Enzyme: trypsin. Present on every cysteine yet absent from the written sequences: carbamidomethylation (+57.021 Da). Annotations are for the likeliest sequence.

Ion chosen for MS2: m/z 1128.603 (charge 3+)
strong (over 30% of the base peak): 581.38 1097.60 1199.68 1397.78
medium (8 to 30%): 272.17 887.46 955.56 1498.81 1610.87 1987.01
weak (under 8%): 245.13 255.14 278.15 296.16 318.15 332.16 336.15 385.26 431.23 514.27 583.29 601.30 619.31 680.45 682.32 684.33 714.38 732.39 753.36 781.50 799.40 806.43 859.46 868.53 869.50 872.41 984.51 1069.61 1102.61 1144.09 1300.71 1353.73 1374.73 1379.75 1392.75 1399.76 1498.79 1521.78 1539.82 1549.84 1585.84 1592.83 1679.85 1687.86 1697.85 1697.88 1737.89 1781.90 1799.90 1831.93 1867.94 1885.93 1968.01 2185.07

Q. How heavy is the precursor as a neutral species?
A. A neutral mass of 3382.787 Da follows from (m/z − 1.00728) × 3.

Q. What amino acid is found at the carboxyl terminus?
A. R, that is, arginine.

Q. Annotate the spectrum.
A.
y(2) +PR 272.17
y(3) +L 385.26
y(5) +PV 581.38
y(6) +V 680.45
y(7) +T 781.50
y(8) +S 868.53
y(9) +S 955.56
y(10) +F 1102.61
y(11) +P 1199.68
y(12) +T 1300.71
y(13) +P 1397.78
y(14) +T 1498.81
y(15) +S 1585.84
y(22)++ 1144.09
b(3) +SFT 336.15
b(8) 887.46
b(9) +P 984.51
b(10) +L 1097.60
b(13) +PPT 1392.75
b(14) +F 1539.82
b(15) +A 1610.87
b(16) +S 1697.88
b(19) +TST 1987.01
y(2)-NH3 255.14
y(13)-H2O 1379.75
b(3)-H2O 318.15
b(4)-H2O 431.23
b(6)-H2O 619.31
b(7)-H2O 732.39
b(13)-H2O 1374.73
b(14)-H2O 1521.78
b(15)-H2O 1592.83
b(16)-H2O 1679.85
b(18)-H2O 1867.94
a(8) 859.46
a(10) 1069.61
internal-PF 245.13
internal-PPT-H2O 278.15
internal-PPT 296.16
internal-PFS 332.16
internal-PPTFA 514.27
internal-PPTFAS 601.30

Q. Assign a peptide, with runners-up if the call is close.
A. {"SFTLSTLHPLPPTFASTSTPTPFSSTVPVLPR": "confident, 99%"}

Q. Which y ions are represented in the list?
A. y2, y3, y5, y6, y7, y8, y9, y10, y11, y12, y13, y14, y15 and y22.